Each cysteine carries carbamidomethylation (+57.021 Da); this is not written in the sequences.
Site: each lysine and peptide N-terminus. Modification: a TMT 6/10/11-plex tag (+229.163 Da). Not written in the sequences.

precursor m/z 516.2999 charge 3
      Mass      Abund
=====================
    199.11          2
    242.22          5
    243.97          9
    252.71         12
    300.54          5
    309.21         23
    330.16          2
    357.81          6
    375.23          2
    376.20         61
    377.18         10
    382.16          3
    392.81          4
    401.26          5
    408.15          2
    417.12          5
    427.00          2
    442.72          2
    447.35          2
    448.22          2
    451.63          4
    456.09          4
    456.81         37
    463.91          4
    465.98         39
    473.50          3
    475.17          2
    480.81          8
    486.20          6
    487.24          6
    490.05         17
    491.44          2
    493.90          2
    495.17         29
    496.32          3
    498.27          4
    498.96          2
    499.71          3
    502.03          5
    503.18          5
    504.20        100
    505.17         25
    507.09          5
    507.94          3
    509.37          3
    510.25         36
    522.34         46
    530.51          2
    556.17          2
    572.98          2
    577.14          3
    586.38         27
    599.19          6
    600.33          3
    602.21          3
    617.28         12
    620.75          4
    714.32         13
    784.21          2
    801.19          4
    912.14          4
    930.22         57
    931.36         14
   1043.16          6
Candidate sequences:
1) QQLDSELQK, 0.99
PTMs: only the fixed ones
Molecular formula: C61[13C]8H117N15[15N]2O22
Protein match: Voltage-dependent R-type calcium channel subunit alpha-1E (Cacna1e, Q61290)
Observed mass: 1545.878 Da
Fragment annotation: 504.20 is y2; 376.20 is y1; 930.22 is b6; 522.34 is b7²⁺; 465.98 is b6²⁺; 456.81 is b6-H2O²⁺; 510.25 is prec-H2O³⁺; 586.38 is b8²⁺ or y8-H2O²⁺; 505.17 is y2+i; 309.21 is y3²⁺; 931.36 is b6+i; 714.32 is b4; 252.71 is y2²⁺; 617.28 is y3; 377.18 is y1+i; 401.26 is b5²⁺; 417.12 is y5²⁺; 330.16 is a1

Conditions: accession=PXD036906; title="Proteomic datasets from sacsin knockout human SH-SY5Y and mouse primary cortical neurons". This sample is of Mus musculus origin. Proteins were proteolysed with trypsin. MS2 fragmentation method: CID. The fragment scans are low resolution (about ±0.5 m/z).